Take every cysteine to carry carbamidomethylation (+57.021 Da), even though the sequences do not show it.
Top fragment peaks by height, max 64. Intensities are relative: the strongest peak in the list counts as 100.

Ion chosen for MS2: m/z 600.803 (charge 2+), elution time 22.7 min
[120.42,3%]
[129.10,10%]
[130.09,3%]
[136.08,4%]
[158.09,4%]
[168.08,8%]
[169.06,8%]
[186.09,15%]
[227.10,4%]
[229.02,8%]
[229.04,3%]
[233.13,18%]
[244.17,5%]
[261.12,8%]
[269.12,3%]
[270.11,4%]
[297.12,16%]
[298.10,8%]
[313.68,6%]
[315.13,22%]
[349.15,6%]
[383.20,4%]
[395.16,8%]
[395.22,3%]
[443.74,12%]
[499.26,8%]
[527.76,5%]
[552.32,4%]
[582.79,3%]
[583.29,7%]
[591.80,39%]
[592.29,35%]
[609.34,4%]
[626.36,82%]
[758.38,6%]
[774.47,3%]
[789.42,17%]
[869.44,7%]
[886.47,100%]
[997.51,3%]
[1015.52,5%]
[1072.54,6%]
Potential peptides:
1. QGEPYPERPK, 0.99
Modifications: none | Calculated mass: 1199.5935 Da | Bond coverage: 7 of 9 | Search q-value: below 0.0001 | Taxon: Homo sapiens | Neutral mass: 1199.591 Da | Order not shown by the fragments: P6-R8
Fragment ions:
886.47  y7
626.36  y5
591.80  precursor-H2O^2
592.29  precursor-NH3^2
315.13  b3
233.13  internal PY-CO
789.42  y6
297.12  b3-H2O
186.09  b2
443.74  y7^2
129.10  y1-H2O
261.12  internal PY
169.06  b2-NH3
168.08  b2-H2O
298.10  b3-NH3
499.26  y8-H2O^2
395.16  b4-NH3
869.44  y7-NH3
313.68  y5^2
1072.54  y9
244.17  y2
1015.52  y8
527.76  b9^2
227.10  internal EP
609.34  y5-NH3
383.20  internal PER
136.08  Y immonium
158.09  a2
997.51  y8-H2O
395.22  y6^2
130.09  y1-NH3

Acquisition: The sample is from Homo sapiens. Sample details: material: frontal cortex; clinical group: Alzheimer's disease. Peptides were produced with trypsin as the protease. Spectra were acquired by HCD fragmentation; the instrument was Orbitrap Eclipse.